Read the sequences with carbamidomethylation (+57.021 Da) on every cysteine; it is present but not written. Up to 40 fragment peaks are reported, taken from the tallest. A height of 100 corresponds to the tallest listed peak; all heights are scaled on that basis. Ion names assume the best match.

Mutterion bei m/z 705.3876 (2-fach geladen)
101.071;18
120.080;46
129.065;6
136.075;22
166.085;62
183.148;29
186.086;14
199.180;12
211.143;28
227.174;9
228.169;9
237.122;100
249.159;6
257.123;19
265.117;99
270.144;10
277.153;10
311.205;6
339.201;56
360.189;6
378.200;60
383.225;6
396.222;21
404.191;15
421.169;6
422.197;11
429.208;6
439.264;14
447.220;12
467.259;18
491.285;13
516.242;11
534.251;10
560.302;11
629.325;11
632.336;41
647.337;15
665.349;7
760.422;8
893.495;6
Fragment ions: 166.085 is y1+, 237.122 is y2+, 422.197 is y4+, 632.336 is y6+, 265.117 is b2+, 378.200 is b3+, 491.285 is b4+, 665.349 is b6+, 404.191 is y4-H2O+, 360.189 is b3-H2O+, 560.302 is b5-H2O+, 647.337 is b6-H2O+, 760.422 is b7-H2O+, 129.065 is int. GA, 183.148 is int. IP-CO, 186.086 is int. QG, 199.180 is int. LI-CO, 211.143 is int. IP, 227.174 is int. LI, 249.159 is int. YL-CO, 257.123 is int. QGA, 277.153 is int. YL, 339.201 is int. PLQ, 396.222 is int. PLQG, 467.259 is int. PLQGA, 101.071 is imm(Q), 120.080 is imm(F), 136.075 is imm(Y)
Possible sequences:
1. TYLISSIPLQGAF (99%)
PTMs: none
Molecular formula: C67H104N14O19
Calculated monoisotopic mass: 1408.7602 Da
Error: +0.3 ppm
Bond coverage: 8 of 12
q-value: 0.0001
Taxon: Homo sapiens
Neutral mass: 1408.761 Da
Residues the ladder does not order: T1-Y2, P8-L9, Q10-G11

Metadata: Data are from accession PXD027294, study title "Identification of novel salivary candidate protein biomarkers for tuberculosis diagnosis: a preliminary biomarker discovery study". The biological material was derived from Homo sapiens. Salivary proteins methanol/chloroform precipitated, FASP trypsin digestion, C18 desalting; nanoLC C18 (60 min 6-40% acetonitrile gradient) on Q Exactive Orbitrap, top-10 data-dependent acquisition, positive mode. Experimental condition: material: saliva. The enzyme used for digestion was trypsin. Fragmentation by HCD; spectra measured on Q Exactive.